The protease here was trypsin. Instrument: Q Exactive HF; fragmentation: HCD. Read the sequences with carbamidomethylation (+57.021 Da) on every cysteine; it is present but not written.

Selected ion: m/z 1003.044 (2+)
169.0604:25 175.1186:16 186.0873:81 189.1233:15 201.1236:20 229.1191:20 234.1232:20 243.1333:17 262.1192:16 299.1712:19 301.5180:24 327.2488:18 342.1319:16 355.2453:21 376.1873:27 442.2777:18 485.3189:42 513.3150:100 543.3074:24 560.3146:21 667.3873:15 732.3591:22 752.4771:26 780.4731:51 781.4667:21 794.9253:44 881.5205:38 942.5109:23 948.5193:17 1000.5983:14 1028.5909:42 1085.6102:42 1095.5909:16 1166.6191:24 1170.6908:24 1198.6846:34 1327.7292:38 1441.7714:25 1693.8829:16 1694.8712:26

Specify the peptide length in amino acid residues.
Residue count: 19.

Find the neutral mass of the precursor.
It comes to 2004.073 Da, via (m/z − 1.00728) × 2.

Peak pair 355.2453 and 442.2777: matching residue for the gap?
Subtraction gives 87.0324, which matches the residue mass of serine (S) (87.0320).

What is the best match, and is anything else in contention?
RVVSAPGLTFGLENFLDLG
Reliability: secure, 99%
Next best: nothing close

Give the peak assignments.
{"b5": 513.32, "b8": 780.47, "b15++": 794.93, "b11": 1085.61, "b10": 1028.59, "a5": 485.32, "b9": 881.52, "b13": 1327.73, "b12": 1198.68, "internal FLD": 376.19, "a8": 752.48, "b14": 1441.77, "b11++": 543.31, "b3": 355.25, "internal NF-CO": 234.12, "internal LD-CO": 201.12, "internal LD": 229.12, "a3": 327.25, "b4": 442.28, "internal LE": 243.13, "internal NF": 262.12, "b7": 667.39, "y2": 189.12, "a10": 1000.60}

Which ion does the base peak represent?
The peak at m/z 513.3150 is the ion b5, which here means the first 5 residues (RVVSA), charge 1+.

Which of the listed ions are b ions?
b3, b4, b5, b7, b8, b9, b10, b11, b12, b13, b14 and b15.

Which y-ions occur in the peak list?
y2.

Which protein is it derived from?
4-hydroxy-tetrahydrodipicolinate reductase (dapB, A0ABY6ICP3), residues 232 to 250.